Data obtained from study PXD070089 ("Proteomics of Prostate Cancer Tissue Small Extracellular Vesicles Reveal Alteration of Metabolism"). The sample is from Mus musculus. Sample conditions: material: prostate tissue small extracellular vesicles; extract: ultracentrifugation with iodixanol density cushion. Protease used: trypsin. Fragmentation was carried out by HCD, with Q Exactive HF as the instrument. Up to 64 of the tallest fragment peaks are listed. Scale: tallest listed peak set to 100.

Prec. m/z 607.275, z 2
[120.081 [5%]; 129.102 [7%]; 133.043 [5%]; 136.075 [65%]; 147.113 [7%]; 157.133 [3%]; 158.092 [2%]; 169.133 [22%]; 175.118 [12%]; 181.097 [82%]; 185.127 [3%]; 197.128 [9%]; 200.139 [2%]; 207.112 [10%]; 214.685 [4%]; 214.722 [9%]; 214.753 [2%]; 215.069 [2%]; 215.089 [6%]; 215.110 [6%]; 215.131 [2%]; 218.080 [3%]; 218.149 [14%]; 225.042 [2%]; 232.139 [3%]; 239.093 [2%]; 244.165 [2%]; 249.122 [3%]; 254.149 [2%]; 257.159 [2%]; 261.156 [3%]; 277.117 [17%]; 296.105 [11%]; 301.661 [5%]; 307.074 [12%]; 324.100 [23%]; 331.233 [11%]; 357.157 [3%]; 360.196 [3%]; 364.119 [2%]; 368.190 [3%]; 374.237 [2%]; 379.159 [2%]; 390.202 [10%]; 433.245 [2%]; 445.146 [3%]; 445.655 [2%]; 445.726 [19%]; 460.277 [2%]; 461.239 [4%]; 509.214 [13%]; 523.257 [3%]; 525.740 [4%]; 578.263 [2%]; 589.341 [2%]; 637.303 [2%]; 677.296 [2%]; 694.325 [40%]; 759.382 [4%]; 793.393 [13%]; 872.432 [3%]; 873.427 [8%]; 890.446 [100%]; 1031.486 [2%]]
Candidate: YC[Carbamidomethyl]PVGNYQGR
Assignment confidence: high
Modifications: carbamidomethylation on C2
Chemical formula: C52H76N16O16S
Calculated monoisotopic mass: 1212.5346 Da
Bonds covered: 9 of 9
Source protein: Cysteine-rich secretory protein 1 (Crisp1, Q03401)
Residues: 170-179
Measured neutral mass: 1212.535 Da
Peptide ends: one end was not made by the enzyme
Residues the ladder does not order: none
Peak labels:
y1 +R: 175.118
y2 +G: 232.139
y3 +Q: 360.196
y4 +Y: 523.257
y5 +N: 637.303
y6 +G: 694.325
y7 +V: 793.393
y8 +P: 890.446
y8²⁺: 445.726
y9²⁺ +C[Carbamidomethyl]: 525.740
b2 +YC[Carbamidomethyl]: 324.100
y1-NH3: 158.092
y2-NH3: 215.110
y6-NH3: 677.296
a2: 296.105
internal PV-CO: 169.133
internal PV: 197.128
internal PVG: 254.149
internal C[Carbamidomethyl]PV: 357.157
internal PVGN: 368.190
Imm-C(cam): 133.043
Imm-Y: 136.075